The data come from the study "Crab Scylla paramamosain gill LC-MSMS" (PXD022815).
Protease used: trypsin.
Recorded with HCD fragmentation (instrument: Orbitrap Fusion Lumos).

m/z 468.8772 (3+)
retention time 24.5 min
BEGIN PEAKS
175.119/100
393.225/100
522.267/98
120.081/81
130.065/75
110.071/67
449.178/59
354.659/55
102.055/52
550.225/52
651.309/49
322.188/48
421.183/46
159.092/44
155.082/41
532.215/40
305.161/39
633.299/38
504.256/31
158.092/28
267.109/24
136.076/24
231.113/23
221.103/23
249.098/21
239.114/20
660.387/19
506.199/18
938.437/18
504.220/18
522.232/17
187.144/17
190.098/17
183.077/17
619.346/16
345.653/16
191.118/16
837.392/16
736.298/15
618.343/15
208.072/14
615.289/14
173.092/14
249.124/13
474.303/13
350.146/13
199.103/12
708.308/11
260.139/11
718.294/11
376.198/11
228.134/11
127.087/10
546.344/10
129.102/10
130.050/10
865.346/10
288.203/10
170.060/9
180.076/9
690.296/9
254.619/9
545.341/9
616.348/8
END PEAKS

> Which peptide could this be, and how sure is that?
- EAEHTWEEAFR, very high, 99%

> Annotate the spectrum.
102.055 (a1); 110.071 (Imm-H); 120.081 (Imm-F); 158.092 (y1-NH3); 159.092 (Imm-W); 173.092 (a2); 175.119 (y1); 183.077 (b2-H2O); 221.103 (int(HT-H2O)); 239.114 (int(HT)); 249.098 (int(EH-H2O)); 267.109 (int(EH)); 305.161 (y2-NH3); 322.188 (y2); 376.198 (y3-NH3); 393.225 (y3); 449.178 (b4-H2O); 504.256 (y4-H2O); 522.267 (y4); 550.225 (b5-H2O); 633.299 (y5-H2O); 651.309 (y5); 736.298 (b6-H2O); 837.392 (y6); 865.346 (b7-H2O); 938.437 (y7)

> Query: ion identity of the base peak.
The signal at m/z 175.119 is annotated y1: the last residue (R), charge 1+.

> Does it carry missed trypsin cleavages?
No missed sites.